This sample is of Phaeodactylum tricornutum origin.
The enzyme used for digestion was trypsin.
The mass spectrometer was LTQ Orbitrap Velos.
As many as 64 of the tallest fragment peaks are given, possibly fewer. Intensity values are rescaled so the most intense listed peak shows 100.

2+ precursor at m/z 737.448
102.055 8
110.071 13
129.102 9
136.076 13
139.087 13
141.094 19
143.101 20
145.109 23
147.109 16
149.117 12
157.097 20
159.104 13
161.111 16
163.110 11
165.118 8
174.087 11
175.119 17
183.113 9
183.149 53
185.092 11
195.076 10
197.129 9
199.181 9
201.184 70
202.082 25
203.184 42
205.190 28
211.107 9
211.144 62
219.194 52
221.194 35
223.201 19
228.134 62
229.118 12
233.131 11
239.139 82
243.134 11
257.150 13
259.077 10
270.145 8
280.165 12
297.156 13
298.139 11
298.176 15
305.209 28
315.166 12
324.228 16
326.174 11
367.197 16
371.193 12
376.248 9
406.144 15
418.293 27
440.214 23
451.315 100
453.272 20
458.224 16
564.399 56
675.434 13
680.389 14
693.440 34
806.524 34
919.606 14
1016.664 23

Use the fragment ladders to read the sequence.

Since the precursor at m/z 737.448 has charge 2+, its neutral mass is 1472.881 Da.

y ladder as read from the C-terminus, with water plus a proton (19.018) as the base:
y1 451.315: +432.297 = K(+304.21)
y2 564.399: +113.084 = L/I
y3 693.440: +129.041 = E
y4 806.524: +113.084 = L/I
y5 919.606: +113.082 = L/I
y6 1016.664: +97.058 = P
From the last y ion to the intact peptide (MH+): 457.22 = a gap, left open

b series, reading in from the N-terminus, initial value a proton (1.007):
b(n) 257.150: +256.143 = a gap, left open
b(n) 371.193: +114.043 = N
b(n) 458.224: +87.031 = S

Combined: [256.143 Da]NSPLLELK[iTRAQ8plex]. These steps give only the mass of each gap. Leu and Ile weigh the same, so both are written L.

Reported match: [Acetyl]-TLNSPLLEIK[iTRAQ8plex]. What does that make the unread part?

256.143 Da is [Acetyl]-TL, whose residues add up to 256.142.
Its calculated mass is 1472.876 Da, and the precursor gives 1472.881.

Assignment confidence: secure, 99%
Matched peaks:
y1 451.315
b2-18 239.139
y2 564.399
y4 806.524
y3 693.440
whole tag 305.209
b4-18 440.214
y6 1016.664
internal PLL 324.228
b4 458.224
internal SPL 298.176
y5 919.606
y3-18 675.434
b2 257.150
internal LNS-18 297.156
b3 371.193
internal SPL-18 280.165
internal LNS 315.166
imm. E 102.055